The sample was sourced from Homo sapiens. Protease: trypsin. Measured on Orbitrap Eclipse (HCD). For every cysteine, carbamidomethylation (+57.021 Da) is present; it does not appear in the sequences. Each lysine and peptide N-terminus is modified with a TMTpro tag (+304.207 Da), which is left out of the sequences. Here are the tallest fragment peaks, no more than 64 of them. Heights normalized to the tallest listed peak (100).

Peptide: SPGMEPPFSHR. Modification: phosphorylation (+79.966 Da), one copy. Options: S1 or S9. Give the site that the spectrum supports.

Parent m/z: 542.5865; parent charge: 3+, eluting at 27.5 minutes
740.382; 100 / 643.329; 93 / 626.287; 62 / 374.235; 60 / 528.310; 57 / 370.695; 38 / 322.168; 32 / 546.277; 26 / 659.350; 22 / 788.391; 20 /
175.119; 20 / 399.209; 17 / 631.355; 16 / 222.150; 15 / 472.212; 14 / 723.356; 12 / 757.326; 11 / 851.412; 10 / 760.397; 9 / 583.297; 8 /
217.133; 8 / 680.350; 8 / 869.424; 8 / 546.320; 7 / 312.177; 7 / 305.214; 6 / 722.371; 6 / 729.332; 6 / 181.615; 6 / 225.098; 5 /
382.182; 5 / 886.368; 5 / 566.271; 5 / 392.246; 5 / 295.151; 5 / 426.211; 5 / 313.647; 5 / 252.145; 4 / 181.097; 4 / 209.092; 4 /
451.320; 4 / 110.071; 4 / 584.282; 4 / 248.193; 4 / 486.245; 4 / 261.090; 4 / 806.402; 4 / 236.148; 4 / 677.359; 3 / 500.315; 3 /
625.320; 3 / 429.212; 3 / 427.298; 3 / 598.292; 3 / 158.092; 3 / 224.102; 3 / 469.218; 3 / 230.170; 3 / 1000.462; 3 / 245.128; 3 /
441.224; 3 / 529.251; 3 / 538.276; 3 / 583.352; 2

Evidence: b3 at 626.287, y5 at 643.329 and y6 at 740.382. Fits S1. Does not fit S9. The modified residue is S1: S[Phospho]PGMEPPFSHR.

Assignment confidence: 99%
Peak annotations: {"y6": 740.382, "y5": 643.329, "b3": 626.287, "b3-H3PO4": 528.310, "y6++": 370.695, "y5++": 322.168, "y4": 546.277, "b4-H3PO4": 659.350, "b5-H3PO4": 788.391, "y1": 175.119, "y3": 399.209, "b1": 472.212, "y6-NH3": 723.356, "b4": 757.326, "y7-H2O": 851.412, "int PF-CO": 217.133, "y7": 869.424, "y2": 312.177, "tag ion": 305.214, "y6-H2O": 722.371, "a4": 729.332, "int SH": 225.098, "y3-NH3": 382.182, "b5": 886.368, "int PPFSH": 566.271, "y2-NH3": 295.151, "y7-H2O++": 426.211, "imm. H": 110.071, "int ME": 261.090, "y5-H2O": 625.320, "int PPFS": 429.212, "a3": 598.292, "y1-NH3": 158.092, "int PFSH": 469.218, "y8": 1000.462, "int PF": 245.128, "y9++": 529.251}